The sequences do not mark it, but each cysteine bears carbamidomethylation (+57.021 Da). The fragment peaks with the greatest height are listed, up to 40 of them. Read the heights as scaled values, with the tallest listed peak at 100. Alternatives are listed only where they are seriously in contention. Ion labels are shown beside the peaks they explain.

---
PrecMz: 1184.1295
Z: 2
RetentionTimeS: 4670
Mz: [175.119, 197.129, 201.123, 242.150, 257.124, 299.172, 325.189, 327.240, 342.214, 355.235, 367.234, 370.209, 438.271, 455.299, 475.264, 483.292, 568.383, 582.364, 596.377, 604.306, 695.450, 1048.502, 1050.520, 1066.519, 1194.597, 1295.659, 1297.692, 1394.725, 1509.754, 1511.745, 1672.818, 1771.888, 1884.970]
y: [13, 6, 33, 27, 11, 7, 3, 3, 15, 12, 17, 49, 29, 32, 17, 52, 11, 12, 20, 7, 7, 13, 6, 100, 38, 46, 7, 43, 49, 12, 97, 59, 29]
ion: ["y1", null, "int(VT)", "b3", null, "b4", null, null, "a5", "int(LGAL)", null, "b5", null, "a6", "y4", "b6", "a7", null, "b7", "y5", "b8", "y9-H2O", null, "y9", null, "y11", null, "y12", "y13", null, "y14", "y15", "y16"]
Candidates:
#1 GALGALLVYDVTKP(+15.99)TTFENVSR, moderate, 70%

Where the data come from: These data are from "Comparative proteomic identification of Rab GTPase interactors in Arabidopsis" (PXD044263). The sample was taken from Arabidopsis thaliana. Sample conditions: strain: Col-0; material: roots; treatment: naphthyl acetic acid; dose: 5 µM; time: 3 days after treatment (17 days growth); medium: 0.3x Murashige and Skoog, 1% sucrose, liquid; extract: anti-GFP co-immunoprecipitation of crosslinked microsomes. Proteins were digested with trypsin. Instrument for these spectra: Q Exactive.